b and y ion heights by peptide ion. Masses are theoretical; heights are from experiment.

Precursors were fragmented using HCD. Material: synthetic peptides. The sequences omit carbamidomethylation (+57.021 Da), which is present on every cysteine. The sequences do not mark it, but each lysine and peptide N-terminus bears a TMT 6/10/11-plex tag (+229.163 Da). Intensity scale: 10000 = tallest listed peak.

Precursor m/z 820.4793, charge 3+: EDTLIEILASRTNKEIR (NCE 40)
175.119:10000 y1
288.203:10000 y2
359.213:3701 b1
417.246:700 y3
474.240:9199 b2
573.351:500 y7^2
575.287:4600 b3
616.867:400 y8^2
688.371:7300 b4
735.922:800 b11^2
765.470:2300 y11^2
774.503:800 y4
801.456:3999 b5
829.991:1000 y12^2
888.546:700 y5
930.498:6001 b6
943.075:400 y14^2
989.594:1200 y6
993.599:2700 y15^2
1043.582:1899 b7
1051.113:1300 y16^2
1086.617:800 b15^2
1143.159:1801 b16^2
1156.666:800 b8

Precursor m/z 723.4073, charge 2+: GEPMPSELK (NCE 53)
287.192:10000 b1
376.276:4600 y1
416.234:8301 b2
489.360:2200 y2
513.287:4900 b3
618.402:700 y3
644.328:1200 b4
705.434:800 y4
802.487:800 y5
828.412:200 b6
933.528:100 y6

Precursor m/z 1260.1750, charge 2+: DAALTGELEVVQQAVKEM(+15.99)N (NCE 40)
345.197:5498 b1
416.234:5801 b2
487.271:10000 b3
600.355:5898 b4
701.403:3101 b5
758.425:1600 b6
766.397:600 y4
865.465:200 y5
887.467:4399 b7
936.502:300 y6
1000.551:3000 b8
1056.109:800 b16^2
1120.631:400 b17^2
1129.594:4199 b9
1192.619:300 y8
1228.662:2700 b10
1327.731:1300 b11
1455.789:500 b12
1583.848:300 b13
1654.885:200 b14
1753.953:100 b15

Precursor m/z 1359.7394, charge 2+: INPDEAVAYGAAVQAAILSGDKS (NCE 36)
343.254:5400 b1
457.297:8599 b2
463.308:10000 y2
554.350:700 b3
578.335:1000 y3
635.356:3201 y4
669.377:6299 b4
722.388:5298 y5
730.420:200 y13^2
798.419:4500 b5
835.472:4700 y6
869.457:5601 b6
948.556:2200 y7
968.525:5498 b7
1019.593:2200 y8
1039.562:4600 b8
1090.631:2100 y9
1202.625:2000 b9
1218.689:1700 y10
1259.647:800 b10
1307.218:300 b22^2
1317.758:900 y11
1330.684:1200 b11
1388.795:800 y12
1401.721:1000 b12
1459.832:400 y13
1500.790:500 b13
1516.853:1000 y14
1628.848:200 b14
1679.917:300 y15
1750.954:200 y16
1850.022:100 y17

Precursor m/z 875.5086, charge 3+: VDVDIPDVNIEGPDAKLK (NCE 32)
329.239:2000 b1
376.276:2300 y1
423.812:400 y3^2
444.266:3999 b2
459.331:10000 y4^2
489.360:1400 y2
543.334:1200 b3
565.371:2900 y6^2
593.882:10000 y7^2
658.361:8701 b4
714.945:1400 y9^2
771.445:9399 b5
771.966:1500 y10^2
821.501:3701 y11^2
846.618:700 y3
879.014:300 y12^2
917.655:1200 y4
927.540:4900 y13^2
983.525:3401 b7
984.083:2400 y14^2
1032.682:300 y5
1041.596:600 y15^2
1068.583:600 b16^2
1082.593:1000 b8
1091.130:900 y16^2
1125.125:500 b17^2
1129.734:1100 y6
1148.644:500 y17^2
1186.756:2200 y7
1196.636:1400 b9
1309.720:400 b10
1315.799:1400 y8
1428.883:200 y9
1438.763:600 b11
1495.784:200 b12
1707.864:200 b14

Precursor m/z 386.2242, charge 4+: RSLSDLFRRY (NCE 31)
182.081:100 y1
193.639:800 b1^2
237.155:200 b2^2
337.213:400 b4^2
338.182:400 y2
377.722:5498 y5^2
386.271:7202 b1
394.727:10000 b5^2
402.238:300 b8^3
435.235:500 y6^2
451.269:900 b6^2
454.272:300 b9^3
478.751:3000 y7^2
524.803:200 b7^2
535.293:600 y8^2
578.809:600 y9^2
602.854:100 b8^2
673.419:200 b4
788.446:200 b5

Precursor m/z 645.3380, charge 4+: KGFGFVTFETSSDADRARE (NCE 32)
148.060:3401 y1
266.154:7700 y4^2
294.218:1500 b1^2
322.728:500 b2^2
359.186:10000 y6^2
375.199:600 y3
396.263:2100 b3^2
416.699:400 y7^2
424.773:1300 b4^2
498.308:3000 b5^2
503.731:700 y9^2
547.842:4800 b6^2
554.255:3101 y10^2
587.428:600 b1
598.366:7998 b7^2
618.776:800 y11^2
671.900:3301 b8^2
692.310:1400 y12^2
736.421:6201 b9^2
742.834:2300 y13^2
786.945:1500 b10^2
792.368:900 y14^2
811.097:1000 b18^3
865.903:700 y15^2
894.413:1000 y16^2
931.490:2500 b13^2
996.458:600 y18^2
1024.522:1500 b15^2
1094.676:600 b6

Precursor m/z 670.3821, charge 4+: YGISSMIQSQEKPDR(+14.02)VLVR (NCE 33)
175.119:5098 y1
328.732:8198 y5^2
387.271:500 y3
393.234:1400 b1
409.270:10000 y8^3
434.772:1500 y7^2
450.255:800 b2
486.340:500 y4
494.970:400 y10^3
523.981:1100 y11^3
563.339:2200 b3
566.667:3501 y12^3
604.362:4299 y13^3
613.401:1500 y8^2
648.042:1700 y14^3
650.371:1500 b4
677.052:1400 y15^3
677.922:1899 y9^2
706.063:1801 y16^3
731.729:900 b15^3
737.403:8301 b5
741.951:2600 y10^2
743.758:500 y17^3
762.765:3201 y18^3
785.467:9502 y11^2
802.447:2000 b17^3
835.470:6001 b18^3
849.497:7700 y12^2
868.444:9199 b6
906.039:3501 y13^2
971.559:600 y14^2
981.528:2500 b7
1012.032:3201 b14^2
1058.591:1500 y16^2
1143.644:600 y18^2
1453.719:1200 b11

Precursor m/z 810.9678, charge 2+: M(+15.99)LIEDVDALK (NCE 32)
376.276:6299 y1
377.206:2700 b1
489.360:2500 y2
490.290:1600 b2
560.397:10000 y3
603.374:2200 b3
675.424:2300 y4
732.416:1600 b4
774.492:5200 y5
847.443:3301 b5
889.519:3000 y6
946.512:500 b6
1018.562:3701 y7
1061.539:2000 b7
1131.646:2800 y8
1244.730:2500 y9

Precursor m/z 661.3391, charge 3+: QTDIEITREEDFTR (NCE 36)
120.081:1300 F immonium
175.119:6899 y1
276.167:800 y2
358.229:2200 b1
423.235:9502 y3
459.276:600 b2
527.252:400 y8^2
538.262:1500 y4
574.303:10000 b3
583.794:3000 y9^2
593.835:700 b8^2
648.315:600 y10^2
658.356:300 b9^2
667.305:1300 y5
687.387:3000 b4
704.857:6099 y11^2
722.878:1200 b10^2
762.370:400 y12^2
780.391:9902 b11^2
796.347:2400 y6
812.894:700 y13^2
816.430:5200 b5
853.925:700 b12^2
904.449:1000 b13^2
929.514:900 b6

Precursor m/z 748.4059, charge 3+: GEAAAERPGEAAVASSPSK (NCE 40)
280.684:1200 y3^2
287.192:1600 b1
324.200:200 y4^2
376.276:4500 y1
403.234:1899 y6^2
416.234:3799 b2
457.748:2300 b7^2
463.308:2000 y2
487.271:3000 b3
506.275:100 b8^2
534.785:200 b9^2
558.308:4900 b4
560.361:10000 y3
599.307:2500 b10^2
629.346:4700 b5
634.825:1100 b11^2
647.393:3701 y4
665.364:200 y12^2
670.344:2500 b12^2
719.878:2100 b13^2
734.425:4199 y5
743.415:1400 y13^2
755.397:1801 b14^2
758.388:4500 b6
798.913:1600 b15^2
805.462:4900 y6
807.936:300 y14^2
842.429:1400 b16^2
843.455:800 y15^2
878.973:600 y16^2
904.530:1600 y7
914.489:2000 b7
934.471:500 b18^2
975.567:1100 y8
979.013:300 y18^2
1046.604:1200 y9
1068.564:100 b9
1175.647:300 y10
1197.606:600 b10
1232.668:200 y11
1268.643:200 b11
1329.721:1700 y12
1339.680:500 b12
1438.749:300 b13
1509.786:500 b14
1596.818:400 b15
1683.850:600 b16
1685.902:300 y15
1867.935:100 b18

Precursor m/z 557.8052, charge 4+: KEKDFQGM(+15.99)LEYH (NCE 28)
156.077:8501 y1
294.218:100 b1^2
319.140:3201 y2
358.739:200 b2^2
396.923:4600 b4^3
445.946:400 b5^3
448.183:200 y3
488.632:900 b6^3
507.640:1000 b7^3
556.651:2700 b8^3
561.267:200 y4
594.346:2200 b9^3
594.881:800 b4^2
637.360:10000 b10^3
691.715:3799 b11^3
732.445:200 b6^2
760.956:200 b7^2
765.324:200 y6
834.473:300 b8^2
891.015:200 b9^2
955.537:800 b10^2
1040.451:300 y8

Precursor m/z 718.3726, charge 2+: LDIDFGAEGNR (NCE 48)
175.119:7202 y1
289.162:500 y2
343.254:3501 b1
346.183:4800 y3
458.281:10000 b2
475.226:600 y4
571.365:1000 b3
603.284:600 y6
686.392:8301 b4
750.353:5000 y7
833.461:1100 b5
865.380:500 y8
890.482:2100 b6
978.464:1300 y9